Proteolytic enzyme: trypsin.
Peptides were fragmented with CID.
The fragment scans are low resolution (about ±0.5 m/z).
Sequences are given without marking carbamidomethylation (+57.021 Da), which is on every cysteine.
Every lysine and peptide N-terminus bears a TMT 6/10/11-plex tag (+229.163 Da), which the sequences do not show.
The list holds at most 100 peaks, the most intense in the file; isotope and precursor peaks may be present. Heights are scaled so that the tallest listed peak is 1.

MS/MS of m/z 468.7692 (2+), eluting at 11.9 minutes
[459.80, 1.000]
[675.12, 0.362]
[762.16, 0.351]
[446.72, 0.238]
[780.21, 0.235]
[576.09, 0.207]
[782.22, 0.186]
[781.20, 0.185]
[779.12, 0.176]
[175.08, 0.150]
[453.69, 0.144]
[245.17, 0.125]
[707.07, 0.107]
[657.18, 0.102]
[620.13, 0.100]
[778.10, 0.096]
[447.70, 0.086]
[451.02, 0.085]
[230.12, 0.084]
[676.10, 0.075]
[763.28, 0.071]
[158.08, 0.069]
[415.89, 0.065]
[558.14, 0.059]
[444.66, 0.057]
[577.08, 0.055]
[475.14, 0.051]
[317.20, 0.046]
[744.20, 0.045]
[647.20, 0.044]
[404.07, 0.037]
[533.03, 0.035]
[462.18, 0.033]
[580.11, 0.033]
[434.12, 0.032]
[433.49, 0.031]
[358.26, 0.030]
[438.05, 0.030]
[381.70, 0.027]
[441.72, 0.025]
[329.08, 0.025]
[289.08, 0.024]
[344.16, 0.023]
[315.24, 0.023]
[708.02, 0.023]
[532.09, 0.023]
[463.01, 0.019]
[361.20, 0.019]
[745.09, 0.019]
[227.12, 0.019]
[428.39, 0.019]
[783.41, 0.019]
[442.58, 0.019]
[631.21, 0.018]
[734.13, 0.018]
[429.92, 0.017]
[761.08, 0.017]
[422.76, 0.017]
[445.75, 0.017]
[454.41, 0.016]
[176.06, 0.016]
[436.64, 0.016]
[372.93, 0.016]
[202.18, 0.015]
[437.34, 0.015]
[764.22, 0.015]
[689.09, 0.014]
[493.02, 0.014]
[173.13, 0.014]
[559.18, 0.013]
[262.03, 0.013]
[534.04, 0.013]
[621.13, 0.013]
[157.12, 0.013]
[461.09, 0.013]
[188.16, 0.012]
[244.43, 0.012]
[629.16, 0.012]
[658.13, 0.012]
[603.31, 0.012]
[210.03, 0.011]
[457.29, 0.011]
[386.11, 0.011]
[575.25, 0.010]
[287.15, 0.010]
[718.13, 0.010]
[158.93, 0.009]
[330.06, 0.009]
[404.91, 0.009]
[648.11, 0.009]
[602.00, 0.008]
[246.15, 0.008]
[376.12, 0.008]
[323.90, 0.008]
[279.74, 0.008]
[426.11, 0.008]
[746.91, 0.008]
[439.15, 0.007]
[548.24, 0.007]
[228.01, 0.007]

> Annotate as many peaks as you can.
175.08 is y1 | 289.08 is a1 | 317.20 is b1 | 404.07 is b2 | 404.91 is b2 isotope | 459.80 is prec-H2O^2+ | 462.18 is y4 | 475.14 is b3 | 533.03 is y5 | 534.04 is y5 isotope | 558.14 is b4-H2O | 559.18 is b4-H2O isotope | 576.09 is b4 | 577.08 is b4 isotope | 620.13 is y6 | 621.13 is y6 isotope | 647.20 is a5 | 657.18 is b5-H2O | 658.13 is b5-H2O isotope | 675.12 is b5 | 676.10 is b5 isotope | 744.20 is b6-H2O | 745.09 is b6-H2O isotope | 762.16 is b6 | 763.28 is b6 isotope

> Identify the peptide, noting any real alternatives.
SSATVSR
Confidence in the match: confident
Other contenders: n/a